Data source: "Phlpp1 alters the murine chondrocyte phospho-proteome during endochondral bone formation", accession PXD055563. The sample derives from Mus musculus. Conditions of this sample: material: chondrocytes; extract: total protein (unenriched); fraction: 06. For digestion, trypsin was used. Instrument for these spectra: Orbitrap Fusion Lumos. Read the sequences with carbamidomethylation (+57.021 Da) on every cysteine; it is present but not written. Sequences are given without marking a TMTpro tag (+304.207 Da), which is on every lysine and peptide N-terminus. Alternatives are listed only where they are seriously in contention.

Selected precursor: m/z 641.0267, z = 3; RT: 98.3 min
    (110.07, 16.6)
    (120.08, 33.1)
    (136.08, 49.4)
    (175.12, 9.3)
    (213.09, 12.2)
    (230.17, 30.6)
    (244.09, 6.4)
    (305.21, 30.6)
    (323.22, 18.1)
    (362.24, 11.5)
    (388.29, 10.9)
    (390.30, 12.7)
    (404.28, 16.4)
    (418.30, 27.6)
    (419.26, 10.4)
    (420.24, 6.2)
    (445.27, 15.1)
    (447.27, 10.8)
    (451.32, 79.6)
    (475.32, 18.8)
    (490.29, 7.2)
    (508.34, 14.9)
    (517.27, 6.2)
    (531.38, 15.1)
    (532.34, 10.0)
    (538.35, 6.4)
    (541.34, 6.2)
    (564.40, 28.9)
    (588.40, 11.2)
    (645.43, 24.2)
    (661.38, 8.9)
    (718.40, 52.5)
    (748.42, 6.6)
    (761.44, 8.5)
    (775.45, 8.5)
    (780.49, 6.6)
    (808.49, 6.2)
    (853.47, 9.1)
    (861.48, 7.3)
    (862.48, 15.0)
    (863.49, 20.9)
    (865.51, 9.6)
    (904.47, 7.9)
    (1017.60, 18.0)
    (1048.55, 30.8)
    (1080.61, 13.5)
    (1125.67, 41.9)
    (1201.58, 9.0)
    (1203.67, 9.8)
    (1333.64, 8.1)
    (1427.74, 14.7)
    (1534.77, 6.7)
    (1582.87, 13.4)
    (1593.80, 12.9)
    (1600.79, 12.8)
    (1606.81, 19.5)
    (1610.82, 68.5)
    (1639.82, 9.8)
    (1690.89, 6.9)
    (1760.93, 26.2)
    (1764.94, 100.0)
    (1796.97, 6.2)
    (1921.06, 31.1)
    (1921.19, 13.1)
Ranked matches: none found